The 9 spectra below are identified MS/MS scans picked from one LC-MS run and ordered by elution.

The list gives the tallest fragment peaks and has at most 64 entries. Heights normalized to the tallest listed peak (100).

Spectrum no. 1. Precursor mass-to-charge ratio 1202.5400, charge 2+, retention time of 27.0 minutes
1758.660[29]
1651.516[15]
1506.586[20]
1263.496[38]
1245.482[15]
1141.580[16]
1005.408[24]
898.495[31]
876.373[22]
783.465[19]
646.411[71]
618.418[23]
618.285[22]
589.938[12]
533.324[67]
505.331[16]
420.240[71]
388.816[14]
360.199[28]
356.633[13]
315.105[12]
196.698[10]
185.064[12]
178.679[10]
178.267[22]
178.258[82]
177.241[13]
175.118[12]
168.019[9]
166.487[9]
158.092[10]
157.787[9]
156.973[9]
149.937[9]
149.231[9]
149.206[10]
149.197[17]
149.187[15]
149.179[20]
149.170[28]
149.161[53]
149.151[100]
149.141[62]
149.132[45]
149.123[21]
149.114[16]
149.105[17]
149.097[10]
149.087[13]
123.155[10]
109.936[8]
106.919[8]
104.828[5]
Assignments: y1+ +R 175.118, y3+ +GQ 360.199, y5+ +EE 618.285, y7+ +EE 876.373, y8+ +E 1005.408, y10+ +EE 1263.496, y12+ +QD 1506.586, y14+ +HD 1758.660, b1+ +[+304.2071]-D 420.240, b2+ +L 533.324, b3+ +I 646.411, b4+ +H 783.465, b5+ +D 898.495, b7+ +QD 1141.580, y1-NH3+ 158.092, y10-H2O+ 1245.482, a2+ 505.331, a3+ 618.418
Top candidate: [+304.2071]-DLIHDQDEEEEEEEGQR (prob. 99%)
Mass error: +0.8 ppm
Bond coverage: 11 of 16

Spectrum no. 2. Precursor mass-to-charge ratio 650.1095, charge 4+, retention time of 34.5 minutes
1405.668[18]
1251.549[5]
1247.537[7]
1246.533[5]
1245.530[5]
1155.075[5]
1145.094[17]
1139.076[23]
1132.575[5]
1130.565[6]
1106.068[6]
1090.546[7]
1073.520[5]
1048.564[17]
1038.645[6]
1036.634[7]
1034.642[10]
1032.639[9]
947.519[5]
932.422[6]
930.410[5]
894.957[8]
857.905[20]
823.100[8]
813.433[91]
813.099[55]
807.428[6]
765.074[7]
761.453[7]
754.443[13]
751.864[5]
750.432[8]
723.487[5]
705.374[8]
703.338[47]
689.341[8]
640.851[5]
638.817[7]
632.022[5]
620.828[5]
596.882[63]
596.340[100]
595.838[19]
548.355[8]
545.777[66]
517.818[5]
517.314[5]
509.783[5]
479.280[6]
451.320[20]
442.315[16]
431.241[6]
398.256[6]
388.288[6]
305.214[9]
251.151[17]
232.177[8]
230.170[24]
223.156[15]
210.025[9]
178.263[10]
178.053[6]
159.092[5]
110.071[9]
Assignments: y1+ +K[+304.2071] 451.320, y2++ +K[+304.2071] 442.315, y4++ +PD 548.355, y5++ +P 596.882, y5+++ 398.256, y7++ +WE 754.443, b2+ +[+304.2071]-SS 479.280, b4+ +PE 705.374, b5++ +R 431.241, b7+ +ND 1090.546, b7++ 545.777, b8++ +W 638.817, b9+ +E 1405.668, b9++ 703.338, b10++ +P 751.864, b12++ +PD 857.905, b7-NH3+ 1073.520, W immonium 159.092, cleaved tag 305.214
Top candidate: [+304.2071]-SSPERNDWEPPDK[+304.2071]K[+304.2071] (prob. 99%)
Mass error: +0.8 ppm
Bond coverage: 9 of 13

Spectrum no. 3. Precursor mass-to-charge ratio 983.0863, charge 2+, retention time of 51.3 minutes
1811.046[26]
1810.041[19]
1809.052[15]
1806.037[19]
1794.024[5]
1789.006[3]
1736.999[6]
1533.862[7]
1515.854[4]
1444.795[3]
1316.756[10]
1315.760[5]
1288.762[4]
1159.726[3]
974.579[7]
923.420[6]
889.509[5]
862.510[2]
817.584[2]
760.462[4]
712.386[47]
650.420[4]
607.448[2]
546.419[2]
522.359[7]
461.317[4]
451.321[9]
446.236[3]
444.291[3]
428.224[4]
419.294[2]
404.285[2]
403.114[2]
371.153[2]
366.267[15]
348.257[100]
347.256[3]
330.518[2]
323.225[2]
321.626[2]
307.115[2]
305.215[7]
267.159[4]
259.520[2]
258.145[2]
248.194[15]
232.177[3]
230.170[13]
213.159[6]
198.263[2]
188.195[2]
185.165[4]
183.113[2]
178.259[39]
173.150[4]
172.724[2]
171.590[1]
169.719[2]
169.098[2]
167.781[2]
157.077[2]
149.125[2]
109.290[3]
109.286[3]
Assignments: y1+ +K[+304.2071] 451.321, y2+ +A 522.359, y3+ +Q 650.420, b1+ +[+304.2071]-R 461.317, b4+ +VAE 760.462, b5+ +E 889.509, b9+ 1315.760, prec-NH3++ 974.579, cleaved tag 305.215
Top candidate: [+304.2071]-RVAEELALEQAK[+304.2071] (prob. 90%)
Mass error: +1.5 ppm
Bond coverage: 6 of 11

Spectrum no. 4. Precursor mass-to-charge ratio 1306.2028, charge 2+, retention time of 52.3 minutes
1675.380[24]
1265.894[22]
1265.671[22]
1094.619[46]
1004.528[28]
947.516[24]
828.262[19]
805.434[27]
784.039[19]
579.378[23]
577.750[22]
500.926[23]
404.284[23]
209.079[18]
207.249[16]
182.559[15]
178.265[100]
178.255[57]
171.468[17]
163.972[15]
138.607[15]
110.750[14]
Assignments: y2+ +QK[+304.2071] 579.378, y7+ 1094.619, b1+ +[+304.2071]-V 404.284, b5+ 805.434, b7+ +AA 947.516, b8+ +G 1004.528
Top candidate: [+304.2071]-VSAENAAGLSEPSPPSAYQK[+304.2071] (prob. 90%)
Mass error: +4.7 ppm
Bond coverage: 6 of 19

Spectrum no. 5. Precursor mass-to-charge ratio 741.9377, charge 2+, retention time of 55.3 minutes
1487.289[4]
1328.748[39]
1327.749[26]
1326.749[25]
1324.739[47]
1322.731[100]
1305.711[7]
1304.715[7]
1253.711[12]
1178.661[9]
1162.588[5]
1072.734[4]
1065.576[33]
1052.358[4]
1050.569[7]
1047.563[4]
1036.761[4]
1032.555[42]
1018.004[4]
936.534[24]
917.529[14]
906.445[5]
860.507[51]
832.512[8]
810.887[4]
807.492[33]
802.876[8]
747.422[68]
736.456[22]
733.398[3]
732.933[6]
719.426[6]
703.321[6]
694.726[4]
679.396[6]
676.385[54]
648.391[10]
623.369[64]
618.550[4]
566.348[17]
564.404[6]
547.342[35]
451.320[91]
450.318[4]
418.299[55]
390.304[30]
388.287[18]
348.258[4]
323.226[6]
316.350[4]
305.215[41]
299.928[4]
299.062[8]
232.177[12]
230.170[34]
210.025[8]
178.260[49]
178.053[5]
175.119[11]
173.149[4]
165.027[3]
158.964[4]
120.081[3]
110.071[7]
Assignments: y1+ +K[+304.2071] 451.320, y2+ +D 566.348, y3+ +G 623.369, y4+ +L 736.456, y5+ +A 807.492, y6+ +E 936.534, y7+ +E 1065.576, b1+ +[+304.2071]-I 418.299, b2+ +E 547.342, b3+ +E 676.385, b4+ +A 747.422, b5+ +L 860.507, b6+ +G 917.529, b7+ +D 1032.555, y4-NH3+ 719.426, y7-H2O+ 1047.563, a1+ 390.304, a3+ 648.391, a5+ 832.512, prec-H2O++ 732.933, cleaved tag 305.215
Top candidate: [+304.2071]-IEEALGDK[+304.2071] (prob. 99%)
Mass error: +1.5 ppm
Bond coverage: 7 of 7

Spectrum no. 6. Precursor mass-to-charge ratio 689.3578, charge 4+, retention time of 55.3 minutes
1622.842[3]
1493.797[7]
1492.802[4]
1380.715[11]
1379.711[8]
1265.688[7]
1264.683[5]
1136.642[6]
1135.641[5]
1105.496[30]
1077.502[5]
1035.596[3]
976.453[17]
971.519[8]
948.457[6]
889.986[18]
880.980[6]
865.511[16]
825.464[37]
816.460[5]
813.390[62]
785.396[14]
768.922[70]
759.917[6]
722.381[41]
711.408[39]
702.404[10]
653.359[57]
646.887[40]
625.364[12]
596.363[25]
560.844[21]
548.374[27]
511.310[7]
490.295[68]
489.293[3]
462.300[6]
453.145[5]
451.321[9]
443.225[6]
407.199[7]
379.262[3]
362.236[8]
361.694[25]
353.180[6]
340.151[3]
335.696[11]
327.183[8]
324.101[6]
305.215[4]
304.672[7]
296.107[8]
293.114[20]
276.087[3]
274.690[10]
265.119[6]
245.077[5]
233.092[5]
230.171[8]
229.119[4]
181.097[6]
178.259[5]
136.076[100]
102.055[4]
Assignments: y1+ +K[+304.2071] 451.321, y2+ +P 548.374, y2++ 274.690, y5+ +PGY 865.511, y6++ +R 511.310, y7++ +V 560.844, y8++ +A 596.363, y9++ +T 646.887, y10++ +E 711.408, y11++ +D 768.922, y12++ +L 825.464, y13++ +E 889.986, y14++ +Y 971.519, b1+ +[+304.2071]-G 362.236, b2+ +Q 490.295, b3+ +Y 653.359, b4+ +C[+57.0215] 813.390, b5+ +Y 976.453, b6+ +E 1105.496, y10-H2O++ 702.404, y11-H2O++ 759.917, y12-H2O++ 816.460, y13-H2O++ 880.980, a2+ 462.300, a3+ 625.364, a4+ 785.396, a5+ 948.457, a6+ 1077.502, int. LD 229.119, int. DE 245.077, int. YE-CO 265.119, int. YE 293.114, int. YC[+57.0215]-CO 296.107, int. YC[+57.0215] 324.101, int. C[+57.0215]YE 453.145, E immonium 102.055, Y immonium 136.076, cleaved tag 305.215
Top candidate: [+304.2071]-GQYC[+57.0215]YELDETAVRPGYPK[+304.2071] (prob. 99%)
Mass error: +1.5 ppm
Bond coverage: 15 of 17

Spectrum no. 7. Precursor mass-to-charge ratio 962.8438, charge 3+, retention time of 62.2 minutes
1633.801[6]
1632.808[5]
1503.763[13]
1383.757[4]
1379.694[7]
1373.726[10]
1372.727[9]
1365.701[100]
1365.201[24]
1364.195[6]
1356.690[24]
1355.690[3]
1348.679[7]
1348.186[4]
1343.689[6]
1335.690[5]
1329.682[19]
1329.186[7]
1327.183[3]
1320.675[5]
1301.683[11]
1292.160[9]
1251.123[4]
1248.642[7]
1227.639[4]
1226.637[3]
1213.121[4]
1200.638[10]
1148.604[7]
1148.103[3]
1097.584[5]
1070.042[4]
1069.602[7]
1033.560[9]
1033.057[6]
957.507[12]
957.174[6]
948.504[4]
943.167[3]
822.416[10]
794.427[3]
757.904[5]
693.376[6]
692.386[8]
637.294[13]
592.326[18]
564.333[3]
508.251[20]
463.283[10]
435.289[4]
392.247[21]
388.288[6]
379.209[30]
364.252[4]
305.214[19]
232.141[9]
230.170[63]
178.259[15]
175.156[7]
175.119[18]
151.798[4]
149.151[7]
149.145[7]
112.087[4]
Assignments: y1+ +R 175.119, y2+ +G 232.141, y3+ +F 379.209, y4+ +E 508.251, y5+ +E 637.294, y6+ +K[+304.2071] 1069.602, y7+ +M 1200.638, y8+ +T 1301.683, y9+ +A 1372.727, y10+ +M 1503.763, y11+ +E 1632.808, y12++ +K[+304.2071] 1033.057, y13++ +E 1097.584, y14++ +T 1148.103, b1+ +[+304.2071]-S 392.247, b2+ +A 463.283, b3+ +E 592.326, b4+ +T 693.376, b5+ +E 822.416, b7+ +K[+304.2071]E 1383.757, b7++ 692.386, b8++ +M 757.904, y9-NH3+ 1355.690, b16-NH3++ 1348.186, a1+ 364.252, a2+ 435.289, a3+ 564.333, a5+ 794.427, prec-NH3+++ 957.174, R-NH3 immonium 112.087, cleaved tag 305.214, prec-NH3+++ M+1 957.507, y12++ M+1 1033.560, y14++ M+1 1148.604, b16-NH3++ M+1 1348.679, y9+ M+1 1373.726, y11+ M+1 1633.801
Top candidate: [+304.2071]-SAETEK[+304.2071]EMATMK[+304.2071]EEFGR (prob. 99%)
Mass error: +0.4 ppm
Bond coverage: 16 of 16

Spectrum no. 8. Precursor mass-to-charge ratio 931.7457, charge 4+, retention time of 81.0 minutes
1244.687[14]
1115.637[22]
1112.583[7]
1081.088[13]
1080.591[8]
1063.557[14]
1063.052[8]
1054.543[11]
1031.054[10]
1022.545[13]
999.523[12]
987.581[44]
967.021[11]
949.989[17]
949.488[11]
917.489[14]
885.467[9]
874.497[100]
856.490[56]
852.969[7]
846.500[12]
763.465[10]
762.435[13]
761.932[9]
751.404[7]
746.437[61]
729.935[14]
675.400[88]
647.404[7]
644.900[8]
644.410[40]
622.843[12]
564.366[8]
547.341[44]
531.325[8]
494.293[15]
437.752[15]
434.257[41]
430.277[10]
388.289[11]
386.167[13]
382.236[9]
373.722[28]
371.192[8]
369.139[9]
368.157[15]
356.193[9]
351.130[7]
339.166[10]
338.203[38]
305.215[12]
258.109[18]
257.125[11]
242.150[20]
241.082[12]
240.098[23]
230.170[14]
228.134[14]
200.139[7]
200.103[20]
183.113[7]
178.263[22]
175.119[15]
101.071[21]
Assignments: y1+ +R 175.119, y4+ +AAL 430.277, y5+ +T 531.325, y6+ +L 644.410, y8+ +PD 856.490, y9++ +K[+304.2071] 644.900, y11++ +M[+15.9949]S 761.932, y14++ +EMD 949.488, y16++ +QV 1063.052, y17++ +V 1112.583, b1+ +[+304.2071]-E 434.257, b2+ +L 547.341, b3+ +Q 675.400, b4+ +A 746.437, b5+ +Q 874.497, b6+ +L 987.581, b7+ +Q 1115.637, b8+ +E 1244.687, y11-CH4SO++ 729.935, y14-CH4SO++ 917.489, y16-CH4SO++ 1031.054, y16-NH3++ 1054.543, y17-CH4SO++ 1080.591, a3+ 647.404, a5+ 846.500, int. QA 200.103, int. QV-CO 200.139, int. QV 228.134, int. QE-H2O 240.098, int. LQ 242.150, int. QQ 257.125, int. QE 258.109, int. QQV 356.193, int. QEQ-H2O 368.157, int. LQE 371.192, int. QEQ 386.167, Q immonium 101.071, cleaved tag 305.215, y11++ M+1 762.435, y14++ M+1 949.989, y16++ M+1 1063.557, y17-CH4SO++ M+1 1081.088
Top candidate: [+304.2071]-ELQAQLQEQQVQVEMDM[+15.9949]SK[+304.2071]PDLTAALR (prob. 90%) or [+304.2071]-ELQAQLQEQQVQVEM[+15.9949]DMSK[+304.2071]PDLTAALR (prob. 10%)
Mass error: +1.8 ppm
Bond coverage: 18 of 26

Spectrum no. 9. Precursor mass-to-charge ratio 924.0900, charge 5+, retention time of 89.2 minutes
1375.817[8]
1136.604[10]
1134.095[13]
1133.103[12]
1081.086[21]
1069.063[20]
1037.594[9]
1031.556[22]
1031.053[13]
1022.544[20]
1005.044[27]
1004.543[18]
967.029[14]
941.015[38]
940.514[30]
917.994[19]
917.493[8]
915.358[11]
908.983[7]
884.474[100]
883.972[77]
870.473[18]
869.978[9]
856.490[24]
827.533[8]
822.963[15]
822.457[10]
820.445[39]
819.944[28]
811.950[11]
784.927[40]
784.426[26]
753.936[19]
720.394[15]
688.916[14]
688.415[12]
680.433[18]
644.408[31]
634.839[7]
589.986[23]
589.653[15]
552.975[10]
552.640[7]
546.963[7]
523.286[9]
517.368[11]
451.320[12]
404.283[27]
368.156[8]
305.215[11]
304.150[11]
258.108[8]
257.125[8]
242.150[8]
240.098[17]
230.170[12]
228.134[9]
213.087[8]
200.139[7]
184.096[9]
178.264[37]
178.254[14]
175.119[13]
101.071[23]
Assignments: y1+ +R 175.119, y6+ 644.408, y8+ +PD 856.490, y10+ +SK[+304.2071] 1375.817, y10++ 688.415, y11++ +M 753.936, b1+ +[+304.2071]-V 404.283, b9++ 720.394, b10++ +Q 784.426, b10+++ 523.286, b11++ +A 819.944, b11+++ 546.963, b12++ +Q 883.972, b12+++ 589.653, b13++ +L 940.514, b14++ +Q 1004.543, b15++ +E 1069.063, b16++ +Q 1133.103, Q immonium 101.071, cleaved tag 305.215, b12+++ M+1 589.986, y10++ M+1 688.916, b10++ M+1 784.927, b11++ M+1 820.445, b12++ M+1 884.474, b13++ M+1 941.015, b14++ M+1 1005.044
Top candidate: [+304.2071]-VHEEEIRELQAQLQEQQVQVEM[+15.9949]DMSK[+304.2071]PDLTAALR (prob. 85%) or [+304.2071]-VHEEEIRELQAQLQEQQVQVEMDM[+15.9949]SK[+304.2071]PDLTAALR (prob. 5%)
Mass error: +5.7 ppm
Bond coverage: 14 of 33

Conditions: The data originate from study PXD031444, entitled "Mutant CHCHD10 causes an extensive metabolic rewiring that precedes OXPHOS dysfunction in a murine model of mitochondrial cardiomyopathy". Biological source: Mus musculus. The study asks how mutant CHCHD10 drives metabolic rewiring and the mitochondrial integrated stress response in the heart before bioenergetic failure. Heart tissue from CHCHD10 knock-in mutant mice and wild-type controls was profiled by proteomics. Sample details: material: heart. Protease used: trypsin. How were the spectra acquired? On Orbitrap Fusion Lumos, using HCD.